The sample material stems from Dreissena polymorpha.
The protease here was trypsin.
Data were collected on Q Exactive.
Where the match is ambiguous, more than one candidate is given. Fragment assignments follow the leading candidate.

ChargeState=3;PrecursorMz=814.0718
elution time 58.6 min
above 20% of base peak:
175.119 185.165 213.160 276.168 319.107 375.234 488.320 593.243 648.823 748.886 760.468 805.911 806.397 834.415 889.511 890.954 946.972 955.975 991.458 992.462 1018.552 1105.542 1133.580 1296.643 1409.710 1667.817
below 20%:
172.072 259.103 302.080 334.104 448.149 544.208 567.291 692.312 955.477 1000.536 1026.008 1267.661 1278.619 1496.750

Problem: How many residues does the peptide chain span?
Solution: 22 residues.

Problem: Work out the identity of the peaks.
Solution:
mz,ion
175.119,y_1 +R
276.168,y_2 +T
375.234,y_3 +V
488.320,y_4 +I
760.468,y_7 +GSK
889.511,y_8 +E
1018.552,y_9 +E
1133.580,y_10 +D
567.291,y_10(2+)
1296.643,y_11 +Y
648.823,y_11(2+)
1409.710,y_12 +L
1496.750,y_13 +S
748.886,y_13(2+)
805.911,y_14(2+) +N
1667.817,y_15 +G
834.415,y_15(2+)
890.954,y_16(2+) +I
955.477,y_17(2+) +E
213.160,b_2 +VL
1000.536,y_9-18
1278.619,y_11-18
946.972,y_17-17(2+)
185.165,a_2
172.072,int. NG
259.103,int. GNS
319.107,int. NGM[Oxidation]
334.104,int. GM[Oxidation]E
448.149,int. NGM[Oxidation]E
955.975,y_17(2+) M+1

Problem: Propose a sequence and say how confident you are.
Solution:
* VLNGM[Oxidation]EIGNSLYDEEGSKIVTR	near certain, 99%

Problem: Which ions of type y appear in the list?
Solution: y1, y2, y3, y4, y7, y8, y9, y10, y11, y12, y13, y14, y15, y16 and y17.

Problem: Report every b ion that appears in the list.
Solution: b2.